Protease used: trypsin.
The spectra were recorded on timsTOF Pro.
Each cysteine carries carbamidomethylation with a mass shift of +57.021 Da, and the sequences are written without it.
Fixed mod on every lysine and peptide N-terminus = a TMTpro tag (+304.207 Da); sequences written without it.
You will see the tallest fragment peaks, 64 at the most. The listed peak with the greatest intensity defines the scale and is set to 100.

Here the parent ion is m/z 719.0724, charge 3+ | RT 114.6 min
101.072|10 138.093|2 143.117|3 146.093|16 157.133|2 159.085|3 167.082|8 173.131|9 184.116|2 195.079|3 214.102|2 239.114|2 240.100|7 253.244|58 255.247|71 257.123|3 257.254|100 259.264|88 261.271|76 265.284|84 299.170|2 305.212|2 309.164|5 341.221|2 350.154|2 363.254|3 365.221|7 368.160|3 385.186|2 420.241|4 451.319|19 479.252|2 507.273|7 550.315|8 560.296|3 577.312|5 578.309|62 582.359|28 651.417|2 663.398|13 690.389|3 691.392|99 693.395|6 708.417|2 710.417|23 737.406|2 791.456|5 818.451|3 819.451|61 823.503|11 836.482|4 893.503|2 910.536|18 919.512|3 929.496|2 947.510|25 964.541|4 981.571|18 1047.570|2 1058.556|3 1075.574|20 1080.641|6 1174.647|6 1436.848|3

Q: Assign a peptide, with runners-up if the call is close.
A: DSAIQQQVASLQMK - very high

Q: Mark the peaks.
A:
| m/z | ion |
|---|---|
| 691.392 | b_4 |
| 578.309 | b_3 |
| 819.451 | b_5 |
| 582.359 | y_2 |
| 947.510 | b_6 |
| 710.417 | y_3 |
| 1075.574 | b_7 |
| 451.319 | y_1 |
| 910.536 | y_5 |
| 981.571 | y_6 |
| 663.398 | a_4 |
| 823.503 | y_4 |
| 101.072 | Q immonium |
| 550.315 | a_3 |
| 507.273 | b_2 |
| 1174.647 | b_8 |
| 693.395 | y_3-NH3 |
| 1080.641 | y_7 |
| 791.456 | a_5 |
| 964.541 | y_6-NH3 |
| 420.241 | b_1 |
| 919.512 | a_6 |
| 257.123 | int. QQ |
| 560.296 | b_3-H2O |
| 893.503 | y_5-NH3 |
| 1047.570 | a_7 |
| 929.496 | b_6-H2O |
| 299.170 | int. QVA |
| 305.212 | tag ion |

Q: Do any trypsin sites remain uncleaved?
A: It has none.